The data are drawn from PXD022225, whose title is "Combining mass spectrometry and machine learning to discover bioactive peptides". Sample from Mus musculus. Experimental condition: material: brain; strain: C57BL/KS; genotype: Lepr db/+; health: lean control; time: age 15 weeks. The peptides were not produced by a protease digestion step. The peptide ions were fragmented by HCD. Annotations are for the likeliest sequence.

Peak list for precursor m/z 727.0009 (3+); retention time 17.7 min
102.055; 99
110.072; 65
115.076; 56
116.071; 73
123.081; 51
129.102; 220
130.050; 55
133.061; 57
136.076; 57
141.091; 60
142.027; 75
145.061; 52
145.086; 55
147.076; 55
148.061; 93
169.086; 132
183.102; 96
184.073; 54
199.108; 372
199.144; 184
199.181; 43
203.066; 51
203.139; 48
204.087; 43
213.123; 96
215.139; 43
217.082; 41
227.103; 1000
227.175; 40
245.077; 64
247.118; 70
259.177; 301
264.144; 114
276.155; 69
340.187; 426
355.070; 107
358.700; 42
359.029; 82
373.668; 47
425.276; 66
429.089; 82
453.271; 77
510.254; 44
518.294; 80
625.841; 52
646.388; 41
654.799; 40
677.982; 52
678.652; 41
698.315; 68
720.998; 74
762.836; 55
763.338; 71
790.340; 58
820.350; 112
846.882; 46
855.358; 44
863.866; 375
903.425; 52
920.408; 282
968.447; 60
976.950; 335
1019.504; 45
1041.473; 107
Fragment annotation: {"y1 +E": 148.061, "y2 +K": 276.155, "y4 +KN": 518.294, "y5 +K": 646.388, "y8 +EDE": 1019.504, "y8++": 510.254, "y11++ +SSD": 654.799, "y12++ +S": 698.315, "y13++ +E": 762.836, "y14++ +D": 820.350, "y15++ +S": 863.866, "y16++ +L": 920.408, "y17++ +I": 976.950, "y18++ +E": 1041.473, "b2 +PE": 227.103, "b3 +I": 340.187, "b4 +L": 453.271, "y1-H2O": 130.050, "y15-NH3++": 855.358, "a2": 199.108, "a4": 425.276, "p-H2O+++": 720.998, "IL-CO internal": 199.181, "SD internal": 203.066, "ES internal": 217.082, "IL internal": 227.175, "DE internal": 245.077, "imm E": 102.055, "y13++ 13C": 763.338}
Proposed peptide: PEILSDESSSDEDEKKNKE (secure)
PTMs: none
Error: -0.1 ppm
Intensity explained: 61%
Cleavages seen: 13 of 18
Protein match: Protein DEK (Dek, Q7TNV0)
Species: Mus musculus
Observed mass: 2177.981 Da